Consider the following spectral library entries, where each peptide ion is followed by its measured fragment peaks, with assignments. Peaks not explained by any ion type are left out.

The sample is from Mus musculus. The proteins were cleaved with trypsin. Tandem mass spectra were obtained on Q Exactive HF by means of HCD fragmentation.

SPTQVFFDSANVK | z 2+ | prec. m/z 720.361
120.081 100 imm. F
129.102 82 y1-H2O
130.087 36 y1-NH3
147.113 43 y1
157.097 69 a2
185.092 42 b2
268.129 25 b3-H2O
327.166 26 int PTQ
360.225 24 y3
396.188 22 b4-H2O
414.196 43 b4
518.293 31 y5
633.324 22 y6
780.388 37 y7
927.455 77 y8
1026.525 34 y9
How sure: 0.99